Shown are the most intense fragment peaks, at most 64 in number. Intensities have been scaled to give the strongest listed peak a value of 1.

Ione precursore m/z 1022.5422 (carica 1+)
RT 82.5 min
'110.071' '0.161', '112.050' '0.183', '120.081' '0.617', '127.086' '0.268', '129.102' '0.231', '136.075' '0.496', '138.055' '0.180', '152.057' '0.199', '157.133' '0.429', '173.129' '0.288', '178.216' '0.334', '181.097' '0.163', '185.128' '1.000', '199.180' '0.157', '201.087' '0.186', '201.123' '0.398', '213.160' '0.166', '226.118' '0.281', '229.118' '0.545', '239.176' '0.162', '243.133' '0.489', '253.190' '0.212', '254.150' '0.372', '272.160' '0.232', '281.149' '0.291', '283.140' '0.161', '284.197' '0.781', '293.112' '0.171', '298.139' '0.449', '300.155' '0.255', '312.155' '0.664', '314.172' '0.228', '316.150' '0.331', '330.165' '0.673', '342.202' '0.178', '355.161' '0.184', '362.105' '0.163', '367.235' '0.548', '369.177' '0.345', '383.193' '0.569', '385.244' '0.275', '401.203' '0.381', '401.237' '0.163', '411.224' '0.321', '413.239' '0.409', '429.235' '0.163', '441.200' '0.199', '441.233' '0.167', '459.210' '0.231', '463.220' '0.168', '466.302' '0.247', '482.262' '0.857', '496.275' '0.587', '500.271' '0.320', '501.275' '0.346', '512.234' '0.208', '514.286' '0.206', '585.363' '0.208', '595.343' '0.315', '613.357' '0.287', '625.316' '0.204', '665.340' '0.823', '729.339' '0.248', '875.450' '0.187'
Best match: ALVESLEYV [99%]
Formula: C47H75N9O16
Theoretical neutral mass: 1021.5332 Da
Precursor mass error: +1.7 ppm
Share of listed intensity explained: 39%
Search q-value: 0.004
Protein's organism: Homo sapiens
Observed mass: 1021.535 Da
Order not fixed by the main ion series: A1-L2, Y8-V9
Peak assignments:
ion	m/z
imm. Y	136.075
a2	157.133
b2	185.128
y2	281.149
b3	284.197
int VES-H2O	298.139
int ESL-H2O	312.155
int VES	316.150
int ESL	330.165
int LVE	342.202
a4	385.244
b4	413.239
int LVES	429.235
int ESLE	459.210
b5-H2O	482.262
b5	500.271
a6	585.363
b6-H2O	595.343
b6	613.357

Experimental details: Derived from Homo sapiens. Experimental condition: extract: HLA-I bound peptides (immunoprecipitation). Digestion protocol: none (no protease). Fragmentation: HCD; instrument: Orbitrap Fusion Lumos.